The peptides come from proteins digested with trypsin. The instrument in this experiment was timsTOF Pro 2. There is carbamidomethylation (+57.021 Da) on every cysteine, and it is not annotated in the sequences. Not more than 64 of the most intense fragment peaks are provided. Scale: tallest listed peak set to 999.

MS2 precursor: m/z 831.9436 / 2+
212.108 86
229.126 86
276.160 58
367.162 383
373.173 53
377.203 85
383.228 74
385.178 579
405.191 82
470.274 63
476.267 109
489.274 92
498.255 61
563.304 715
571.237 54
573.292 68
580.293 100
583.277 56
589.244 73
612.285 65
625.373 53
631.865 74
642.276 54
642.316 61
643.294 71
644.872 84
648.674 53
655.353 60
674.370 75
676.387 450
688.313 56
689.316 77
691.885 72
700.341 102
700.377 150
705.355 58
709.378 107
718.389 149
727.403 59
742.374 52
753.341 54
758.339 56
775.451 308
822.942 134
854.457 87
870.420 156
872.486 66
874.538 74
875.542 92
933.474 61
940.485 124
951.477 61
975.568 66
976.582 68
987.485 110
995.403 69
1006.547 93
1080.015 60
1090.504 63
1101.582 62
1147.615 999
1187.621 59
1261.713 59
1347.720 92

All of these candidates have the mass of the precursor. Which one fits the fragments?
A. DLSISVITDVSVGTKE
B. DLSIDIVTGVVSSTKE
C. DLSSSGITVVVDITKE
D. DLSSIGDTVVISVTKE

D; DLSSIGDTVVISVTKE.

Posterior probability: 0.99
Ion assignments: y11 at 1147.615, y5 at 563.304, b4-H2O at 385.178, y6 at 676.387, y7 at 775.451, b9-H2O at 870.420, precursor-H2O^2 at 822.942, b10 at 987.485, y4 at 476.267, y14-NH3^2 at 709.378, y13 at 1347.720, y3 at 377.203, y13^2 at 674.370, y8 at 874.538, b6 at 573.292, y9 at 975.568, b5-H2O at 498.255, b12 at 1187.621, y2 at 276.160, b7 at 688.313, internal SIGD at 373.173